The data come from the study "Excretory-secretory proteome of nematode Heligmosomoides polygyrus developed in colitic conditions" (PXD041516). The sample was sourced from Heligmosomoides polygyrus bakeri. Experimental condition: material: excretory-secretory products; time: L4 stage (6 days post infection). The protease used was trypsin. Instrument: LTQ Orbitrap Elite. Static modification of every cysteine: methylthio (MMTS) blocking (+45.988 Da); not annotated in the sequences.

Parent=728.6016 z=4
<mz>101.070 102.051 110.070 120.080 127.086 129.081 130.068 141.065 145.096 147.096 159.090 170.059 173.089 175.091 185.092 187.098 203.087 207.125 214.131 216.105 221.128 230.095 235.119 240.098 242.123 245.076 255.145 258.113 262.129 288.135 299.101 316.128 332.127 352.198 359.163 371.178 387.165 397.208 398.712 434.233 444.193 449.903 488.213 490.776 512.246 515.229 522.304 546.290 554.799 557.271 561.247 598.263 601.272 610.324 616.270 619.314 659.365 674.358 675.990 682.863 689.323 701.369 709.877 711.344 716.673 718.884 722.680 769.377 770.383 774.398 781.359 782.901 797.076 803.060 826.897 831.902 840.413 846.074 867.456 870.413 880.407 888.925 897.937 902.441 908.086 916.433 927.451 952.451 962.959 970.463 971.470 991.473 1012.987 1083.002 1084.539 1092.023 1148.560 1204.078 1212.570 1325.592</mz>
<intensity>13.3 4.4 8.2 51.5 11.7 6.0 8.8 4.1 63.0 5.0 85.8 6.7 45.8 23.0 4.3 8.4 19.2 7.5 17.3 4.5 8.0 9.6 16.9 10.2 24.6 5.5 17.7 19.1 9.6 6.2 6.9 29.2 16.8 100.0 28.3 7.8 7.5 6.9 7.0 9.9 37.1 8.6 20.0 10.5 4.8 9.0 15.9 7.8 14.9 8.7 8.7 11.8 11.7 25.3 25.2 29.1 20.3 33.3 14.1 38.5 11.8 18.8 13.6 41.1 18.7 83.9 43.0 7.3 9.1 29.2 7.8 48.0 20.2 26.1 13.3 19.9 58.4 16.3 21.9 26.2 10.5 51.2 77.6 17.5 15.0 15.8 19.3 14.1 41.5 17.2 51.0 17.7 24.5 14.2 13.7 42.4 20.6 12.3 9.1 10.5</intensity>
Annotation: -
Call: unknown